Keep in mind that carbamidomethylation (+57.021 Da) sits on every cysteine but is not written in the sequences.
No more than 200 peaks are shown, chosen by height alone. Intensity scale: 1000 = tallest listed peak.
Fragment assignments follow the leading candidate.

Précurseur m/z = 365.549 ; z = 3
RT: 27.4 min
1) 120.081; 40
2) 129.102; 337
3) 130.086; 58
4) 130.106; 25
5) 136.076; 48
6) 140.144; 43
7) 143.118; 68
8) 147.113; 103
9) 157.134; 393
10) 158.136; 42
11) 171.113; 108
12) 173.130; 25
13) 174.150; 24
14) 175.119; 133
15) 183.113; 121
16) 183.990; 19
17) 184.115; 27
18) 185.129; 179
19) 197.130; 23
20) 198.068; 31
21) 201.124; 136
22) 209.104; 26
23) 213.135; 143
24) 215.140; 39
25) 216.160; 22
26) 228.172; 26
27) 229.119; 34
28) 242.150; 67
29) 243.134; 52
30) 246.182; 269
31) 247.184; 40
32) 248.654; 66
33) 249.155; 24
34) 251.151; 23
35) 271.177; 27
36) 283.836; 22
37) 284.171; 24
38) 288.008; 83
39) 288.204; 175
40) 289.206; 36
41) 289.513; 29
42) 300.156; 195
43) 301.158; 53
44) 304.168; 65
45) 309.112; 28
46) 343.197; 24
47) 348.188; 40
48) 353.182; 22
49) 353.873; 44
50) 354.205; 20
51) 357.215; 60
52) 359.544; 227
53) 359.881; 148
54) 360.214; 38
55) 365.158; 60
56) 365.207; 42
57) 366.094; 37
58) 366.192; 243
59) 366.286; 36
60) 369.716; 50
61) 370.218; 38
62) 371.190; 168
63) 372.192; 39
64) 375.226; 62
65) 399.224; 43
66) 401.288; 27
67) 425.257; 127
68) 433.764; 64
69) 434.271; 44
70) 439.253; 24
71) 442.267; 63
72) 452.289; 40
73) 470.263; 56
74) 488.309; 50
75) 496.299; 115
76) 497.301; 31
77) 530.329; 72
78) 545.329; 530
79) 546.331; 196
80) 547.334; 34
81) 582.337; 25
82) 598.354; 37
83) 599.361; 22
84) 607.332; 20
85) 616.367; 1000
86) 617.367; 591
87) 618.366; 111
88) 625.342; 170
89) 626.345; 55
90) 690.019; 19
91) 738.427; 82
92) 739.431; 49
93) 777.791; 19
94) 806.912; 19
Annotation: y1 +R 175.119, y2 +I 288.204, y3 +H 425.257, y3^2 213.135, y4 +A 496.299, y4^2 248.654, y5 +E 625.342, y6 +L 738.427, y6^2 369.716, y7^2 +K 433.764, y7^3 289.513, b2 +EV 229.119, b3 +K 357.215, y2-NH3 271.177, y5-H2O 607.332, y5-H2O^2 304.168, b4-H2O 452.289, a2 201.124, precursor-H2O^3 359.544, int. KLEA 442.267, y4^2+i 249.155, y2+i 289.206, precursor-H2O^3+i 359.881, precursor-H2O^3+2i 360.214, y6^2+i 370.218, y4+i 497.301, y5+i 626.345, y6+i 739.431
Rank 1: EVKLEAHIR, very high
PTMs: none
Theoretical neutral mass: 1093.6244 Da
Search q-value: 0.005
Cleavage: one end was not made by the enzyme
Order not shown by the fragments: E1-V2

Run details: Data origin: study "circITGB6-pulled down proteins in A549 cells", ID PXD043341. The material is from Homo sapiens. The sample was digested using trypsin. MS/MS on Q Exactive, fragmentation by HCD.